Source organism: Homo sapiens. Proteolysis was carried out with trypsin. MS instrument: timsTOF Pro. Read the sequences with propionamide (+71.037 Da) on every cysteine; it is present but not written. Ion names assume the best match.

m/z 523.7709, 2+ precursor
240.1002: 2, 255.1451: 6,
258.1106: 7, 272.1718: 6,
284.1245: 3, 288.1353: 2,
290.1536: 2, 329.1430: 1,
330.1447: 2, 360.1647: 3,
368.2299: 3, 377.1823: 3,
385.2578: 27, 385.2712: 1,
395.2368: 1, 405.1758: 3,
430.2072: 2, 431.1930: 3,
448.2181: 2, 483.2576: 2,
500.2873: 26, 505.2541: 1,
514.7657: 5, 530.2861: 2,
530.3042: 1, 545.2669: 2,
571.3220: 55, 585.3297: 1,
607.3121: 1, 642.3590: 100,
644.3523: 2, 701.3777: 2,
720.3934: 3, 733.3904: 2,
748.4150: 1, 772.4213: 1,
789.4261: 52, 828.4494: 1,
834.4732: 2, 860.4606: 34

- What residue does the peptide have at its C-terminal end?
  Arginine [R].

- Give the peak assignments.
  272.1718 y(2) +PR | 385.2578 y(3) +I | 500.2873 y(4) +D | 571.3220 y(5) +A | 642.3590 y(6) +A | 789.4261 y(7) +F | 860.4606 y(8) +A | 258.1106 b(3) +GEA | 405.1758 b(4) +F | 255.1451 y(2)-NH3 | 368.2299 y(3)-NH3 | 483.2576 y(4)-NH3 | 240.1002 b(3)-H2O | 377.1823 a(4) | 514.7657 parent-H2O++

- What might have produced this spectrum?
  GEAFAADIPR (prob. 99%)